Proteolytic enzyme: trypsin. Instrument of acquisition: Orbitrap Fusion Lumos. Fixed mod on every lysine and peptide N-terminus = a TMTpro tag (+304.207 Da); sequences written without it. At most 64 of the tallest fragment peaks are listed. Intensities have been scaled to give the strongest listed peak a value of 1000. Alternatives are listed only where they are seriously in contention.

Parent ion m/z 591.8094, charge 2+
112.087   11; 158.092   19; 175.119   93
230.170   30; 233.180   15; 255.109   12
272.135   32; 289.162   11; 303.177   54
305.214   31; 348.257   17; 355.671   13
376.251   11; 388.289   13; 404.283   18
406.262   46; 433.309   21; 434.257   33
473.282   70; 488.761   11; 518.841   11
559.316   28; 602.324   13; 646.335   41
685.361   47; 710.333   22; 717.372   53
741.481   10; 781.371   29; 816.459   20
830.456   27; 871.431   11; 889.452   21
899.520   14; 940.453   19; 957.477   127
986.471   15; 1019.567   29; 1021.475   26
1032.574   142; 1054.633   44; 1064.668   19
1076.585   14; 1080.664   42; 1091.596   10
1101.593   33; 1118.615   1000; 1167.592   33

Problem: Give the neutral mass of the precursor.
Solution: Using (m/z − 1.00728) × 2, the mass is 1181.604 Da.

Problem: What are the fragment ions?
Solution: y1 +R 175.119, y2 +N 289.162, y4 +AL 473.282, y5 +E 602.324, b1 +E 434.257, b3 +M(+15.99)E 710.333, b4 +A 781.371, y1-NH3 158.092, y2-NH3 272.135, y6-CH4SO 685.361, b3-CH4SO 646.335, b4-CH4SO 717.372, b5-CH4SO 830.456, a1 406.262, R-NH3 immonium 112.087, tag ion 305.214

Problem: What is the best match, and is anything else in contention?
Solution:
  EM(+15.99)EALNR, 0.99

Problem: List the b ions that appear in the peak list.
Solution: b1, b3 and b4.